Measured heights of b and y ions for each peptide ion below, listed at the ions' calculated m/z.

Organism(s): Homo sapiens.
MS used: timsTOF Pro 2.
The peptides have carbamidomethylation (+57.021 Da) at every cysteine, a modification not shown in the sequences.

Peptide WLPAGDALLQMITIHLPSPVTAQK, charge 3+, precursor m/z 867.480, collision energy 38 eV
275.171,0.48 "y2"
300.171,0.69 "b2"
346.208,0.21 "y3"
447.256,0.25 "y4"
525.282,0.35 "b5"
643.377,0.21 "y6"
646.372,0.11 "y12++"
711.346,0.41 "b7"
768.434,0.96 "y14++"
827.462,0.92 "y8"
830.948,0.35 "b15++"
832.464,0.38 "y15++"
889.006,0.48 "y16++"
937.514,0.11 "b9"
940.546,0.21 "y9"
945.548,0.20 "y17++"
981.066,0.19 "y18++"
1038.580,0.45 "y19++"
1065.573,0.48 "b10"
1067.090,0.38 "y20++"
1077.593,0.61 "b20++"
1077.605,0.38 "y10"
1102.609,0.55 "y21++"
1151.135,1.00 "y22++"
1196.613,0.10 "b11"
1291.737,0.09 "y12"
1404.821,0.43 "y13"
1663.920,0.20 "y15"

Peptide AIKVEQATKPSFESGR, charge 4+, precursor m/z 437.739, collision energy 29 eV
232.140,0.34 "y2"
313.223,0.94 "b3"
319.172,0.94 "y3"
390.188,0.53 "y7++"
448.215,0.33 "y4"
454.235,0.36 "y8++"
485.290,0.46 "b9++"
595.283,0.30 "y5"
682.315,1.00 "y6"
740.430,0.17 "b7"
779.368,0.79 "y7"
907.463,0.14 "y8"

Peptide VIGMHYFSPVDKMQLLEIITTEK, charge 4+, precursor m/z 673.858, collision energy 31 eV
377.203,0.38 "y3"
478.251,0.25 "y4"
538.281,0.11 "b5"
591.335,0.26 "y5"
687.847,0.30 "b12++"
701.344,0.48 "b6"
704.419,0.12 "y6"
781.429,0.40 "y13++"
817.397,0.29 "b14++"
830.963,0.28 "y14++"
833.461,0.43 "y7"
848.412,0.42 "b7"
873.939,0.94 "b15++"
879.490,0.12 "y15++"
923.006,0.56 "y16++"
935.444,0.72 "b8"
946.546,0.27 "y8"
996.540,1.00 "y17++"
1032.497,0.34 "b9"
1059.630,0.13 "y9"
1078.071,0.78 "y18++"
1187.688,0.37 "y10"
1246.593,0.30 "b11"
1318.729,0.11 "y11"

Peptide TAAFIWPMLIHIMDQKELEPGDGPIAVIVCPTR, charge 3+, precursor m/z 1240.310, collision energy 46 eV
504.282,0.20 "b5"
533.250,0.89 "y4"
690.361,0.59 "b6"
726.387,0.60 "y14++"
1134.581,0.73 "b19++"
1269.132,0.16 "b22++"
1451.767,0.71 "y14"
1515.285,1.00 "y27++"
1693.894,0.16 "y16"

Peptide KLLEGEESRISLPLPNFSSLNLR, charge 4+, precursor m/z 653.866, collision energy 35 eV
355.270,0.20 "b3"
402.246,0.38 "y3"
515.330,0.08 "y4"
524.283,0.20 "y9++"
578.322,0.43 "b10++"
602.362,0.19 "y5"
621.838,0.64 "b11++"
670.377,0.22 "b6"
678.380,0.44 "b12++"
689.394,1.00 "y6"
726.906,0.43 "b13++"
783.448,0.17 "b14++"
836.462,0.33 "y7"
886.452,0.10 "b8"
888.996,0.22 "b16++"
950.505,0.11 "y8"
1047.558,0.78 "y9"
1155.637,0.21 "b10"
1242.669,0.08 "b11"

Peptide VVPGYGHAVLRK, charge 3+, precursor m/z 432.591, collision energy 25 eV
303.214,0.44 "y2"
362.235,0.57 "y6++"
390.746,0.53 "y7++"
416.298,0.40 "y3"
472.277,0.38 "y8++"
500.788,0.76 "y9++"
515.366,0.49 "y4"
549.314,1.00 "y10++"
586.404,0.41 "y5"
723.462,0.42 "y6"
780.484,0.71 "y7"
943.547,0.22 "y8"
1000.569,0.17 "y9"

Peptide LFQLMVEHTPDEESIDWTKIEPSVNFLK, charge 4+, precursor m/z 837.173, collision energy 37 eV
260.197,0.20 "y2"
261.158,0.16 "y4++"
261.160,0.51 "b2"
389.218,0.49 "b3"
402.734,0.13 "y7++"
407.265,0.27 "y3"
502.302,0.15 "b4"
521.308,0.38 "y4"
550.284,0.06 "b9++"
587.845,0.13 "y10++"
633.343,0.19 "b5"
638.369,0.62 "y11++"
707.409,0.15 "y6"
720.845,0.28 "b12++"
731.409,0.42 "y12++"
732.411,1.00 "b6"
785.366,0.29 "b13++"
788.922,0.23 "y13++"
804.461,0.41 "y7"
845.464,0.07 "y14++"
885.424,0.15 "b15++"
888.980,0.35 "y15++"
933.504,0.26 "y8"
942.938,0.41 "b16++"
953.501,0.17 "y16++"
1046.588,0.19 "y9"
1075.536,0.14 "y18++"
1124.063,0.80 "y19++"
1174.586,0.29 "y20++"
1174.683,0.06 "y10"
1207.091,0.18 "b20++"
1243.116,0.25 "y21++"
1271.612,0.15 "b21++"
1275.731,0.27 "y11"
1307.637,0.16 "y22++"
1311.640,0.06 "b11"
1422.692,0.13 "y24++"
1461.810,0.08 "y12"
1479.234,0.31 "y25++"
1656.757,0.14 "b14"

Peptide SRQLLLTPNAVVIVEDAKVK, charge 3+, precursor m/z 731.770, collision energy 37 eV
374.276,0.37 "y3"
445.313,0.14 "y4"
451.271,0.39 "y8++"
485.283,0.14 "b4"
512.301,0.87 "b9++"
547.819,1.00 "b10++"
560.340,0.53 "y5"
598.367,0.39 "b5"
689.383,0.61 "y6"
691.406,0.46 "y13++"
711.451,0.91 "b6"
788.451,0.54 "y7"
812.499,0.63 "b7"
901.535,0.99 "y8"
1000.604,0.14 "y9"
1023.595,0.60 "b9"
1094.632,0.84 "b10"
1099.672,0.34 "y10"
1170.709,0.31 "y11"
1193.700,0.14 "b11"
1292.769,0.14 "b12"

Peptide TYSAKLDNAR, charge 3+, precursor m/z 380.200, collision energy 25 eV
358.706,0.44 "y6++"
360.199,0.32 "y3"
394.225,0.43 "y7++"
437.741,0.30 "y8++"
475.226,0.73 "y4"
588.310,1.00 "y5"
716.405,0.41 "y6"
787.442,0.36 "y7"

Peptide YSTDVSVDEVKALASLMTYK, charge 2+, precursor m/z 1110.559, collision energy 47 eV
310.176,0.53 "y2"
467.177,0.59 "b4"
542.264,0.45 "y4"
566.246,0.19 "b5"
742.380,0.41 "y6"
813.417,0.19 "y7"
996.416,0.45 "b9"
1125.634,1.00 "y10"
1294.616,0.76 "b12"
1407.700,0.50 "b13"